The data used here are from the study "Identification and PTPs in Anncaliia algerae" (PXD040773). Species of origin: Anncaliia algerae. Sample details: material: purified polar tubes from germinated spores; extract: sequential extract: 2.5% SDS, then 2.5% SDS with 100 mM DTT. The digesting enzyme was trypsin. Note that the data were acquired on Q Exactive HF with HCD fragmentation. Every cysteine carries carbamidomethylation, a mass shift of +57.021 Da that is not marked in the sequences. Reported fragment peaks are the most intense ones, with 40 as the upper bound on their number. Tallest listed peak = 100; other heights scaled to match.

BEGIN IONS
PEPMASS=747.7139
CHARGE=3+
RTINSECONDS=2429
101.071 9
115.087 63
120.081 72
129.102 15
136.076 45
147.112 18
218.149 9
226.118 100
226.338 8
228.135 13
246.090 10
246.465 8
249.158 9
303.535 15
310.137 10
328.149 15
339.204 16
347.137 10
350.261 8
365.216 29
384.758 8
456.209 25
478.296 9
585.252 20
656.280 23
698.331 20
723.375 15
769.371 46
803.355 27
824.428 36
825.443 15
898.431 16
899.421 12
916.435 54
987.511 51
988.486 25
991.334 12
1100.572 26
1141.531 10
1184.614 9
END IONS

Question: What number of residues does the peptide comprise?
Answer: It has 19 residues.

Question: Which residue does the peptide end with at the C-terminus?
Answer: K, lysine.

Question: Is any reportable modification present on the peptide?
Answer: No, none.

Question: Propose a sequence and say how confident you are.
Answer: IPTEQEAFPQIYTMNIFAK (99%)

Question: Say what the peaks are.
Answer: 101.071 is imm Q, 120.081 is imm F, 129.102 is y1-H2O, 136.076 is imm Y, 147.112 is y1, 218.149 is y2, 226.118 is int. PQ, 246.090 is int. MN, 310.137 is int. PTE-H2O, 328.149 is int. PTE, 347.137 is int. TMN, 365.216 is y3, 456.209 is int. PTEQ, 478.296 is y4, 585.252 is int. PTEQE, 656.280 is int. PTEQEA, 698.331 is b6, 723.375 is y6, 769.371 is b7, 824.428 is y7, 898.431 is b8-H2O, 899.421 is b8-NH3, 916.435 is b8, 1100.572 is y9, 1141.531 is b10

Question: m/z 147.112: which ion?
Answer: m/z 147.112: y1, the last residue (K), charge 1+.

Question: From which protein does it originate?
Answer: 60S ribosomal protein L20 (H312_02000, A0A059F0B7), residues 23 to 41.

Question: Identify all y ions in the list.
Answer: y1, y2, y3, y4, y6, y7 and y9.